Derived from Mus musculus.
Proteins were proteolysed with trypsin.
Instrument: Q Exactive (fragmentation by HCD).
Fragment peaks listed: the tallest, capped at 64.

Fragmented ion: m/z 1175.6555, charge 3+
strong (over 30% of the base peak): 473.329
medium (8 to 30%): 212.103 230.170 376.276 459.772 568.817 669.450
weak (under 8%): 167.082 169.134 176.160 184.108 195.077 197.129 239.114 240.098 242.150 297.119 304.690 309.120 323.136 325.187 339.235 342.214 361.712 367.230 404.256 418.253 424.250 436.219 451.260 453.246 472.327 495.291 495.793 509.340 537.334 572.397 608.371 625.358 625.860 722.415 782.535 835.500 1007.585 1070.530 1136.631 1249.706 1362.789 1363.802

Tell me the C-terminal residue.
Lysine, written K.

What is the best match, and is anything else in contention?
(+229.16)-HGLANLTAELLQQGANPNLQTEEALPVPK(+229.16)
Assignment confidence: 0.99

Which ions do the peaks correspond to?
internal PV-CO	169.134
internal NP-CO	184.108
internal PV	197.129
internal NP	212.103
whole tag	230.170
internal LQ	242.150
b4(2+)	304.690
internal PNL	325.187
a1	339.235
b5(2+)	361.712
b1	367.230
y1	376.276
b6(2+)	418.253
b2	424.250
internal PNLQ	453.246
b7-H2O(2+)	459.772
y2	473.329
b8-H2O(2+)	495.291
b8-H2O(2+)+i	495.793
a3	509.340
b3	537.334
b9(2+)	568.817
y3	572.397
b4	608.371
b10(2+)	625.358
b10(2+)+i	625.860
y4	669.450
b5	722.415
y5	782.535
b6	835.500
b8	1007.585
b9	1136.631
b10	1249.706
b11	1362.789
b11+i	1363.802

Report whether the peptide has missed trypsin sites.
No site was missed.